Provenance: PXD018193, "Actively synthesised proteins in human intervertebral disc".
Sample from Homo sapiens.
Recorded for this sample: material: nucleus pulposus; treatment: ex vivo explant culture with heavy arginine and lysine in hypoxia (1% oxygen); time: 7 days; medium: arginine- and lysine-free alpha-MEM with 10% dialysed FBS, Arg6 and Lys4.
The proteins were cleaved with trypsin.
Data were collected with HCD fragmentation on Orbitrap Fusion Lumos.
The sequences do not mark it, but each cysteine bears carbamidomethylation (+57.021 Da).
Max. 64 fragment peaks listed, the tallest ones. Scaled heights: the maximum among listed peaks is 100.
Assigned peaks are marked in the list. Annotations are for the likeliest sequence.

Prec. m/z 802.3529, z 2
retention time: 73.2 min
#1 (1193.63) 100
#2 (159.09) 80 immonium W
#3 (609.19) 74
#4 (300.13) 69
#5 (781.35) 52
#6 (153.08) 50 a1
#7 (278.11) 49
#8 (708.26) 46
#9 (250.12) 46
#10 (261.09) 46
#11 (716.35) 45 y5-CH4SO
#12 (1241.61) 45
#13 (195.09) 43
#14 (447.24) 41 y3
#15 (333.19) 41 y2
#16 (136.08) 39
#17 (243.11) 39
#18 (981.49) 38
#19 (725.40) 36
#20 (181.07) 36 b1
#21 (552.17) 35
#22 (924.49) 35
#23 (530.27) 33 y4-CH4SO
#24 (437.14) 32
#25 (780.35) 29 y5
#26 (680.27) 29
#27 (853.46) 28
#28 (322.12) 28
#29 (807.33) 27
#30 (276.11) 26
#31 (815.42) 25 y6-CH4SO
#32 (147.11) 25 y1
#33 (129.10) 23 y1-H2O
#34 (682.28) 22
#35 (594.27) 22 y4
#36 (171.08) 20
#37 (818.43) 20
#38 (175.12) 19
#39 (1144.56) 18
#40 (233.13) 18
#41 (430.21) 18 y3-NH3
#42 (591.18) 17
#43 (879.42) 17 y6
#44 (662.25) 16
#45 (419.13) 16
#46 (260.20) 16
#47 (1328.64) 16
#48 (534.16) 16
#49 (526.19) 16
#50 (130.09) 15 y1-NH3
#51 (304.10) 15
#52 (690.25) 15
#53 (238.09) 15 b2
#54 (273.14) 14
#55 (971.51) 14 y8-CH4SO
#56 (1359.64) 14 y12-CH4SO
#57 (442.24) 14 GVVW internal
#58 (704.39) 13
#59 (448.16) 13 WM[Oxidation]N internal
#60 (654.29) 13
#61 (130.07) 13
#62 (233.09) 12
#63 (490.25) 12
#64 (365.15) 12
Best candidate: [Carbamyl]-HGTDDGVVWM[Oxidation]NWK
Est. probability: 0.70
Next best: something unlisted (0.30)